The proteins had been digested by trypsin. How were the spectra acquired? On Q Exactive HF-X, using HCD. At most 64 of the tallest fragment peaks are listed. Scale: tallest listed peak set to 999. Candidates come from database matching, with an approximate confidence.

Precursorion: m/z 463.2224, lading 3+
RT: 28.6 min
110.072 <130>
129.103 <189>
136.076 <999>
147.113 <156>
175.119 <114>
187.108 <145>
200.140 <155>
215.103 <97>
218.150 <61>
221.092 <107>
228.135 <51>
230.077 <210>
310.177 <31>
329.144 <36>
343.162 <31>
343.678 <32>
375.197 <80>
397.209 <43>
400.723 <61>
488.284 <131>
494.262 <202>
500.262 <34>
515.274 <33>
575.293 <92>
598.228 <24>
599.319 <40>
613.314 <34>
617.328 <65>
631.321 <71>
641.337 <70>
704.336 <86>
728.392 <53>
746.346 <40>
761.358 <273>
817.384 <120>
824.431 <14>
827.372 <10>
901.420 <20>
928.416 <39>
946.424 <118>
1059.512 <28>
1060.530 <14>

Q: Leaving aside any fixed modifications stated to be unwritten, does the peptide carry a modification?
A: Modifications to report: none.

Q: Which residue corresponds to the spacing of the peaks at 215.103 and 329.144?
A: The gap comes to 114.041. The residue that fits is asparagine (N), residue mass 114.043.

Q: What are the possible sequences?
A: VDNLEADHPSYK [very strong]

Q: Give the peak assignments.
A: 147.11 y1; 310.18 y2; 397.21 y3; 494.26 y4; 631.32 y5; 746.35 y6; 817.38 y7; 946.42 y8; 1059.51 y9; 215.10 b2; 329.14 b3; 129.10 y1-H2O; 613.31 y5-H2O; 928.42 y8-H2O; 187.11 a2; 200.14 int. NL-CO; 228.14 int. NL; 230.08 int. DN; 343.16 int. DNL; 110.07 immonium H; 136.08 immonium Y

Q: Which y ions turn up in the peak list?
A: y1, y2, y3, y4, y5, y6, y7, y8 and y9.